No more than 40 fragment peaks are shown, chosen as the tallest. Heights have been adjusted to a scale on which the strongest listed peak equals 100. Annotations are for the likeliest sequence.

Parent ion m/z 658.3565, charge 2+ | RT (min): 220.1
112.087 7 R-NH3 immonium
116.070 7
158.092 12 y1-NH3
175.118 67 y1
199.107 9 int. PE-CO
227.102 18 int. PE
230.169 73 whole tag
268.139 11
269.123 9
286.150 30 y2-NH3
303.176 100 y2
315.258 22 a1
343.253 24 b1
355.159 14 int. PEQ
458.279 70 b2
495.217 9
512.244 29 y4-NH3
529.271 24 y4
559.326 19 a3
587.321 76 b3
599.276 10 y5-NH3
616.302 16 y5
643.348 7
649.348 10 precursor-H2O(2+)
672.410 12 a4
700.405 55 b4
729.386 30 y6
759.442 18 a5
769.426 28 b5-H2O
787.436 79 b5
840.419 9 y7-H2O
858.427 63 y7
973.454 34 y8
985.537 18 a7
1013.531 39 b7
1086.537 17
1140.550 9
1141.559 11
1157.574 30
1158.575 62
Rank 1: (tmt)-LDELSPEQR
Chance of being right: 99%
Chemical formula: C53[13C]4H95N14[15N]O20
Mass error: +0.2 ppm
Explained intensity: 85%
Order not shown by the fragments: P6-E7

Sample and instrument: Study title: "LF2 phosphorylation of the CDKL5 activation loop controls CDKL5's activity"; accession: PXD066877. Derived from Chlamydomonas reinhardtii. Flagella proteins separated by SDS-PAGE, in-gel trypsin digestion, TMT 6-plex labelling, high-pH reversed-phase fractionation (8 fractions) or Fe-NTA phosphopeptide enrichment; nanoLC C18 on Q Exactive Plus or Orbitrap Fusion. Sample details: method: TMT 6-plex, Q Exactive Plus. The sample was digested using trypsin. MS2 fragmentation method: HCD.